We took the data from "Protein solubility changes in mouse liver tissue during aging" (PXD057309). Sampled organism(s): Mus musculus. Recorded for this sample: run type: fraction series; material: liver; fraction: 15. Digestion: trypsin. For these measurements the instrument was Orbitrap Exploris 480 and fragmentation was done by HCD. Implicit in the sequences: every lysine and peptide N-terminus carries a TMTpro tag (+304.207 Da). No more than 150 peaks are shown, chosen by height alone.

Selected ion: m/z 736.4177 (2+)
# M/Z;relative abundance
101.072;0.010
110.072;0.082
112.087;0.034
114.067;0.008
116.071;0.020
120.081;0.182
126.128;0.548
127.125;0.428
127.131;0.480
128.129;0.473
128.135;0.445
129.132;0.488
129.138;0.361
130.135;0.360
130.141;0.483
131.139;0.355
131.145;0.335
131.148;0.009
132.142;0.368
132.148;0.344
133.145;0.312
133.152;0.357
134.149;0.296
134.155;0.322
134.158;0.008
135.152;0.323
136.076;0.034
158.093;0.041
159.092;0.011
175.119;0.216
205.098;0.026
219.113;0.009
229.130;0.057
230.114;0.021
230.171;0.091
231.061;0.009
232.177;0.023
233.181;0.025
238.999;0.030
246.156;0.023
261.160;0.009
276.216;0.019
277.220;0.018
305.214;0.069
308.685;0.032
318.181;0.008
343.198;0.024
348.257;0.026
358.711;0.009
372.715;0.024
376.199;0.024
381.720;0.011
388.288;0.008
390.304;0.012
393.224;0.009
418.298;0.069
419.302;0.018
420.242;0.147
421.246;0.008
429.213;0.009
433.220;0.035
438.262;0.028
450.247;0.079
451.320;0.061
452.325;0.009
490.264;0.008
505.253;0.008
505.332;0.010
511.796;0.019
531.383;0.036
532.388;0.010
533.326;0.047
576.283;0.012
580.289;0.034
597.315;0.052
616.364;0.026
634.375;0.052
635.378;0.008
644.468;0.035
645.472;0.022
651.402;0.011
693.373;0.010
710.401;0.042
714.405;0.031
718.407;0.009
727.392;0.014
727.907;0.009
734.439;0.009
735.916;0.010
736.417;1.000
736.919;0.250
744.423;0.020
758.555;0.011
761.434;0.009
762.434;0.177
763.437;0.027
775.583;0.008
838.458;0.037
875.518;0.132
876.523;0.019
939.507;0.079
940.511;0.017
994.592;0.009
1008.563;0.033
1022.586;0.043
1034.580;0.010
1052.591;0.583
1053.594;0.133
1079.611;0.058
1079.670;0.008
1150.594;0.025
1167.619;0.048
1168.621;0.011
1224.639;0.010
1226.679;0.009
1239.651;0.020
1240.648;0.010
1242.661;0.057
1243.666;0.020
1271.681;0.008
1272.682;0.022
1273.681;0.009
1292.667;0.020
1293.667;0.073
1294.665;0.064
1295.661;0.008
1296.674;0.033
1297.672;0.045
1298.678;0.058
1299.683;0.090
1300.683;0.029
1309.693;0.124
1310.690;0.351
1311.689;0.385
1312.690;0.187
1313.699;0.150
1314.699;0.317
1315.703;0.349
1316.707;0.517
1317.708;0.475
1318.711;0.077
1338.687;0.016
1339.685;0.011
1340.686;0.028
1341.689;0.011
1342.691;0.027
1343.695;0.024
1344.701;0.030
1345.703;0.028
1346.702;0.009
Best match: DLTQLFGFAR
Probability correct: 0.99
Modified residues: only the fixed ones
Chemical formula: C62[13C]7H107N15[15N]2O18
Precursor error: +3.6 ppm
Bonds covered: 9 of 9
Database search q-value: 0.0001
Protein match: Dipeptidyl peptidase 2 (Dpp7, Q9ET22)
Position in protein: 264-273
Neutral mass: 1470.821 Da
Stretches of unproven order: none
Labelled peaks: 175.119 -> y1, 246.156 -> y2, 393.224 -> y3, 450.247 -> y4, 597.315 -> y5, 710.401 -> y6, 838.458 -> y7, 939.507 -> y8, 1052.591 -> y9, 420.242 -> b1, 533.326 -> b2, 634.375 -> b3, 762.434 -> b4, 875.518 -> b5, 1022.586 -> b6, 1079.611 -> b7, 1226.679 -> b8, 158.093 -> y1-NH3, 229.130 -> y2-NH3, 376.199 -> y3-NH3, 433.220 -> y4-NH3, 580.289 -> y5-NH3, 693.373 -> y6-NH3, 1034.580 -> y9-H2O, 616.364 -> b3-H2O, 744.423 -> b4-H2O, 505.332 -> a2, 734.439 -> a4, 994.592 -> a6, 727.907 -> parent-NH3(2+), 736.417 -> parent(2+), 318.181 -> internal-LFG, 343.198 -> internal-LTQ, 490.264 -> internal-TQLF, 101.072 -> Q immonium, 112.087 -> R-NH3 immonium, 120.081 -> F immonium, 305.214 -> whole tag, 126.128 -> reporter, 127.125 -> reporter, 127.131 -> reporter, 128.129 -> reporter, 128.135 -> reporter, 129.132 -> reporter, 129.138 -> reporter, 130.135 -> reporter, 130.141 -> reporter, 131.139 -> reporter, 131.145 -> reporter, 131.148 -> reporter, 132.142 -> reporter, 132.148 -> reporter, 133.145 -> reporter, 133.152 -> reporter, 134.149 -> reporter, 134.155 -> reporter, 134.158 -> reporter, 135.152 -> reporter, 421.246 -> b1 13C, 635.378 -> b3 13C, 736.919 -> parent(2+) 13C, 763.437 -> b4 13C, 876.523 -> b5 13C, 940.511 -> y8 13C, 1053.594 -> y9 13C